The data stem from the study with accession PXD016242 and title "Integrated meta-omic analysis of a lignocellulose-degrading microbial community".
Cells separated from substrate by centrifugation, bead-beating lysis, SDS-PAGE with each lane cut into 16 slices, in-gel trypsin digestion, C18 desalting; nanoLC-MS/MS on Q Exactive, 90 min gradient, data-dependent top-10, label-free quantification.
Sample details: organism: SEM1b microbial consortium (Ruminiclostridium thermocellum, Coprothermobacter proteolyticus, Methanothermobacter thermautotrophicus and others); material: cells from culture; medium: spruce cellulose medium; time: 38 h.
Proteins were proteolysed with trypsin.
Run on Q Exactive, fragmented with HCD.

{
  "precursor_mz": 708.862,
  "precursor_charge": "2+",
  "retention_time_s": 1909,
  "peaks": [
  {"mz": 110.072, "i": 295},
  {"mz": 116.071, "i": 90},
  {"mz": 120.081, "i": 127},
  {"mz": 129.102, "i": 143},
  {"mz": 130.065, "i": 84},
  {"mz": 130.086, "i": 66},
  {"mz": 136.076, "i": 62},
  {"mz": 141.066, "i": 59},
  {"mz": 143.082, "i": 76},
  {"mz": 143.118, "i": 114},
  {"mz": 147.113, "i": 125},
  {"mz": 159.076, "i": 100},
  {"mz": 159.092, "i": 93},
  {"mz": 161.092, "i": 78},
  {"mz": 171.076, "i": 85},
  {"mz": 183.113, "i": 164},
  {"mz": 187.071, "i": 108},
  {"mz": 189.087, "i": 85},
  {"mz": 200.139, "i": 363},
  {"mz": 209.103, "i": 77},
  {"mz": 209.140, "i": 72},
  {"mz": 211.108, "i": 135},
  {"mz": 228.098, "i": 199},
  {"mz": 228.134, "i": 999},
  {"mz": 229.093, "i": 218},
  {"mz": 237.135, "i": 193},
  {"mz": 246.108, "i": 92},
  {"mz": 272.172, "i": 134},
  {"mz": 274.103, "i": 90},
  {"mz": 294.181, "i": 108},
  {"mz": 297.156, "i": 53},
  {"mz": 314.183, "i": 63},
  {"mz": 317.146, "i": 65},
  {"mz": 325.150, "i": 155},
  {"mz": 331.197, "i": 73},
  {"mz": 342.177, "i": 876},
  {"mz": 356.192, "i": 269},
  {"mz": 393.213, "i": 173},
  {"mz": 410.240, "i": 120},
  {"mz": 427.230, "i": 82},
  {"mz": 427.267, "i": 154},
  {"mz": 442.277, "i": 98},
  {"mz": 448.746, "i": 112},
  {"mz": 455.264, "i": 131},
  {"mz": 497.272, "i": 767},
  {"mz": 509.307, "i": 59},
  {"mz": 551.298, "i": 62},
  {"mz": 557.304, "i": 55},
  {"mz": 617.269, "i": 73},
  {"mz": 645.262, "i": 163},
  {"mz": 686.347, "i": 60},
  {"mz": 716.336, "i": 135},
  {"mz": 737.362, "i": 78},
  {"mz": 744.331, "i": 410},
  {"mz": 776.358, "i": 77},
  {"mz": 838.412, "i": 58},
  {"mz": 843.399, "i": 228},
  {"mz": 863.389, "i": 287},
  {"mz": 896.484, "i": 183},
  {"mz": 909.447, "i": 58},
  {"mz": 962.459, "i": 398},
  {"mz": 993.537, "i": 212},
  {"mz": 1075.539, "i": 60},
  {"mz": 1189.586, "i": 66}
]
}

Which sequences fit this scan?
LNNIVSSDFAHVT, firm

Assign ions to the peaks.
356.192: y3, 427.230: y4, 776.358: y7, 863.389: y8, 962.459: y9, 1075.539: y10, 1189.586: y11, 228.134: b2, 342.177: b3, 455.264: b4, 211.108: b2-NH3, 325.150: b3-NH3, 200.139: a2, 314.183: a3, 427.267: a4, 209.103: int. AH, 209.140: int. HV-CO, 229.093: int. NN, 237.135: int. HV, 110.072: H immonium, 120.081: F immonium

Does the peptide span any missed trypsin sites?
Zero missed sites.

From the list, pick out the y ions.
y3, y4, y7, y8, y9, y10 and y11.

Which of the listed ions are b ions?
b2, b3 and b4.